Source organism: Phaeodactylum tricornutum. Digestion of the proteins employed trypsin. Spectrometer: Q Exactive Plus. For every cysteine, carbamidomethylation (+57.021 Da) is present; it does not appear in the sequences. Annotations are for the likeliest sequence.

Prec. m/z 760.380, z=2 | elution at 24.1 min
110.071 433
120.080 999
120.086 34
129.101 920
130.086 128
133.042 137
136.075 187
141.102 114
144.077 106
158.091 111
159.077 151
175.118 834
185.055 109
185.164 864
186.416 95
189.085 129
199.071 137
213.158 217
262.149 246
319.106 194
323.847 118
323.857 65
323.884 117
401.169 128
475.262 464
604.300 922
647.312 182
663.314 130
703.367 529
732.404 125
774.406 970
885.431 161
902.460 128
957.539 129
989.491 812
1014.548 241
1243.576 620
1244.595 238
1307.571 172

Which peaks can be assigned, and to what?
[(175.12, "y1"), (262.15, "y2"), (475.26, "y4"), (604.30, "y5"), (703.37, "y6"), (774.41, "y7"), (902.46, "y8"), (989.49, "y9"), (213.16, "b2"), (158.09, "y1-NH3"), (885.43, "y8-NH3"), (185.16, "a2"), (319.11, "int(GNM(+15.99))")]

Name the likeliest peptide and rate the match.
#1 LVGNM(+15.99)SQAVENVSR, 99%

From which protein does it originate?
ABC transporter (PHATRDRAFT_43299, B7FRS8), residues 445 to 458.

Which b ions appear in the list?
b2.

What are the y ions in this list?
y1, y2, y4, y5, y6, y7, y8 and y9.